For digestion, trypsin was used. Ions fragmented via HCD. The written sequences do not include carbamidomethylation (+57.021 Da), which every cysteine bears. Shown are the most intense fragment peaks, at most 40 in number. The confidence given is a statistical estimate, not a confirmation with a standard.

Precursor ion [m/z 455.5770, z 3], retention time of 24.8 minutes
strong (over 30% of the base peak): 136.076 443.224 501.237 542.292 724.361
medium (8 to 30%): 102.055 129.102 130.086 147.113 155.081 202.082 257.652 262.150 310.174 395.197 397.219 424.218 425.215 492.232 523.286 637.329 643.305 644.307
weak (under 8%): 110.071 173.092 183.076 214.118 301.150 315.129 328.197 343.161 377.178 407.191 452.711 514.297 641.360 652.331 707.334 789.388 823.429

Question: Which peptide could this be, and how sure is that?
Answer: KAQDVVSNVNYK [99%]

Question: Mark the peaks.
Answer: 129.102 (y1-H2O), 130.086 (y1-NH3), 136.076 (Imm-Y), 147.113 (y1), 202.082 (int. SN), 214.118 (int. NV), 262.150 (y4++), 301.150 (int. VSN), 310.174 (y2), 315.129 (int. AQD), 328.197 (b3), 343.161 (int. QDV), 407.191 (y3-NH3), 424.218 (y3), 425.215 (b4-H2O), 443.224 (b4), 514.297 (a5), 523.286 (y4), 542.292 (b5), 637.329 (y5), 641.360 (b6), 707.334 (y6-NH3), 724.361 (y6), 823.429 (y7)